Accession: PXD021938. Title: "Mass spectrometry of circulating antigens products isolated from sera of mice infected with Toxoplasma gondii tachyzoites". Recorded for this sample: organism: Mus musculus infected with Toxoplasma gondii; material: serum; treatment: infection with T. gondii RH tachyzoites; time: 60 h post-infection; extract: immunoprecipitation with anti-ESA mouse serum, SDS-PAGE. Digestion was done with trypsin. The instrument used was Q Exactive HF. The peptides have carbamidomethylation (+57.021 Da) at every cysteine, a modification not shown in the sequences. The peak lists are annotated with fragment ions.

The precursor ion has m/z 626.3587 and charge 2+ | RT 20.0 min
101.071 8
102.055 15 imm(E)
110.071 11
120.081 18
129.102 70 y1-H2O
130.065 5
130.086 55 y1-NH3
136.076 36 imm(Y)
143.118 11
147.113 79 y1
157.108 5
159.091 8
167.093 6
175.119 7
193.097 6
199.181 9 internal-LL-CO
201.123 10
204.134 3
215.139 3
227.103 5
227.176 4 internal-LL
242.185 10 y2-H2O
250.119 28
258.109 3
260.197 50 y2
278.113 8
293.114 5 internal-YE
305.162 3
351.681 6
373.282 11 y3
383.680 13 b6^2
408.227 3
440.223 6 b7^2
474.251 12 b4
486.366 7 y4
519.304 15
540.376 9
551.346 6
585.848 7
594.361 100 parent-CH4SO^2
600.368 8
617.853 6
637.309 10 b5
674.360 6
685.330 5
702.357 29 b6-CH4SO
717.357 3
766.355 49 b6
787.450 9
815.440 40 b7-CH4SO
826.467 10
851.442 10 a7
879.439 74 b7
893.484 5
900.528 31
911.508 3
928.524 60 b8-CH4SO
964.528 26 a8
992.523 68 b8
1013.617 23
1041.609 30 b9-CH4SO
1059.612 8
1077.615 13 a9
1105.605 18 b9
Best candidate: RLGM[+15.9949]YELLLK
Confidence: very high, 99%
Precursor mass error: -2.3 ppm; Intensity explained: 75%; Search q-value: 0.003; Measured neutral mass: 1250.703 Da